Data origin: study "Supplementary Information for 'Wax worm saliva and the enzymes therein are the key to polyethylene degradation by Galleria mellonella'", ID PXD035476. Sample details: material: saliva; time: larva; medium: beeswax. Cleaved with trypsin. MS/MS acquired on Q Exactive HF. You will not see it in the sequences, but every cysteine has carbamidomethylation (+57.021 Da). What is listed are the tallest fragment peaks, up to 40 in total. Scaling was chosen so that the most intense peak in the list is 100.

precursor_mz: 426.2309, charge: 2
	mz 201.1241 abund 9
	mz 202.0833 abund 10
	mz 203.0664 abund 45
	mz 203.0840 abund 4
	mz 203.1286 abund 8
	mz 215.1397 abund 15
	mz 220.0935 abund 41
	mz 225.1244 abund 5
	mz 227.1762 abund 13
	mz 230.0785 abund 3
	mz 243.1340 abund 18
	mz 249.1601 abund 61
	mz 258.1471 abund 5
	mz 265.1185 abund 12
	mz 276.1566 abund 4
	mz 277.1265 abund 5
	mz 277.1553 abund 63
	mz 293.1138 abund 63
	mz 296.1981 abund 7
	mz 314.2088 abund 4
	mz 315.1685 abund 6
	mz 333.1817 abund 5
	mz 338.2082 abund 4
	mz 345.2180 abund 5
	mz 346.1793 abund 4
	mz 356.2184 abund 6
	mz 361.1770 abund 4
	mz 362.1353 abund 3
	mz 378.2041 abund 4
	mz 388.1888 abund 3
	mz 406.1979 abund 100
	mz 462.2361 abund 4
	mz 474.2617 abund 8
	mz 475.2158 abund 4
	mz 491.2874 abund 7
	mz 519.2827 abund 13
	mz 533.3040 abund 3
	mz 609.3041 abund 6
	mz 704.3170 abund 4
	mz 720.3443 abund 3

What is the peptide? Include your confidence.
IYELLSN
Confidence in the match: probable, 85%

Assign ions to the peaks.
220.0935,y2 +SN
333.1817,y3 +L
277.1553,b2 +IY
406.1979,b3 +E
519.2827,b4 +L
202.0833,y2-H2O
203.0664,y2-NH3
315.1685,y3-H2O
388.1888,b3-H2O
249.1601,a2
378.2041,a3
491.2874,a4
201.1241,internal LS
215.1397,internal EL-CO
225.1244,internal EL-H2O
227.1762,internal LL
243.1340,internal EL
265.1185,internal YE-CO
293.1138,internal YE
296.1981,internal LLS-H2O
314.2088,internal LLS
338.2082,internal ELL-H2O
356.2184,internal ELL

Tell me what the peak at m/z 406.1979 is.
That peak, m/z 406.1979, is b3: the first 3 residues (IYE), charge 1+.